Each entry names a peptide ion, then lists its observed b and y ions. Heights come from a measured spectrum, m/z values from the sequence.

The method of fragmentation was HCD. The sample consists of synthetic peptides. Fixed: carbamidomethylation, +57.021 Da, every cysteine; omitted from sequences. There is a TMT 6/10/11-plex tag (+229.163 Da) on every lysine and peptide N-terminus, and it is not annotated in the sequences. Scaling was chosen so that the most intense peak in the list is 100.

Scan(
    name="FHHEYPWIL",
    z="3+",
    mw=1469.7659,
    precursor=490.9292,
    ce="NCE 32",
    peaks={132.1019: (29.0, "y1"), 245.1860: (6.0, "y2"), 326.1819: (11.0, "b3^2"), 390.7032: (47.0, "b4^2"), 472.2348: (100.0, "b5^2"), 514.2975: (16.0, "b2"), 520.7612: (52.0, "b6^2"), 613.8008: (14.0, "b7^2"), 651.3564: (6.0, "b3"), 670.3429: (4.0, "b8^2"), 780.3990: (17.0, "b4"), 943.4623: (22.0, "b5")}
)

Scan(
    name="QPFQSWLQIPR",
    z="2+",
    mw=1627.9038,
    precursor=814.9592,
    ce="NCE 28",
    peaks={175.1190: (2.0, "y1"), 272.1717: (14.0, "y2"), 358.2288: (100.0, "b1"), 385.2558: (4.0, "y3"), 455.2816: (2.0, "b2"), 513.3143: (2.0, "y4"), 602.3500: (4.0, "b3"), 626.3984: (2.0, "y5"), 636.3484: (7.0, "y10^2"), 730.4086: (7.0, "b4"), 812.4777: (4.0, "y6"), 817.4406: (4.0, "b5"), 899.5098: (6.0, "y7"), 1003.5199: (3.0, "b6"), 1027.5684: (3.0, "y8"), 1116.6040: (3.0, "b7"), 1244.6625: (4.0, "b8"), 1271.6896: (57.0, "y10"), 1357.7466: (6.0, "b9")}
)

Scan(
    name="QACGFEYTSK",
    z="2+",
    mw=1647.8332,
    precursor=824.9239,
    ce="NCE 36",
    peaks={358.2288: (100.0, "b1"), 376.2757: (41.0, "y1"), 429.2659: (43.0, "b2"), 463.3078: (46.0, "y2"), 564.3555: (44.0, "y3"), 589.2966: (33.0, "b3"), 646.3180: (25.0, "b4"), 727.4188: (46.0, "y4"), 793.3864: (31.0, "b5"), 856.4614: (30.0, "y5"), 922.4290: (55.0, "b6"), 1003.5298: (12.0, "y6"), 1060.5513: (33.0, "y7"), 1085.4923: (27.0, "b7"), 1186.5400: (17.0, "b8"), 1220.5819: (36.0, "y8"), 1273.5720: (10.0, "b9"), 1291.6190: (64.0, "y9")}
)

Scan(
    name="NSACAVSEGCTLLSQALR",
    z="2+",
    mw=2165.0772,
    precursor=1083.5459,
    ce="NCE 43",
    peaks={175.1190: (74.0, "y1"), 288.2030: (10.0, "y2"), 344.2131: (69.0, "b1"), 359.2401: (15.0, "y3"), 431.2452: (70.0, "b2"), 487.2987: (9.0, "y4"), 502.2823: (53.0, "b3"), 574.3307: (18.0, "y5"), 662.3129: (100.0, "b4"), 733.3500: (98.0, "b5"), 800.4988: (11.0, "y7"), 832.4185: (67.0, "b6"), 919.4505: (18.0, "b7"), 1048.4930: (13.0, "b8"), 1105.5145: (13.0, "b9"), 1118.5986: (34.0, "y10"), 1334.6732: (27.0, "y12"), 1433.7417: (15.0, "y13"), 1504.7788: (9.0, "y14")}
)

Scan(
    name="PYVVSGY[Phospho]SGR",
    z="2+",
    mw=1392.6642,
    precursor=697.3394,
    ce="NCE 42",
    peaks={175.1190: (87.0, "y1"), 232.1404: (27.0, "y2"), 319.1725: (23.0, "y3"), 327.2230: (7.0, "b1"), 490.2863: (99.0, "b2"), 562.2021: (5.0, "y4"), 589.3547: (100.0, "b3"), 619.2236: (21.0, "y5"), 688.4232: (41.0, "b4"), 706.2556: (41.0, "y6"), 775.4551: (21.0, "b5"), 805.3240: (42.0, "y7"), 832.4766: (23.0, "b6"), 904.3924: (23.0, "y8"), 1067.4558: (16.0, "y9"), 1075.5062: (5.0, "b7")}
)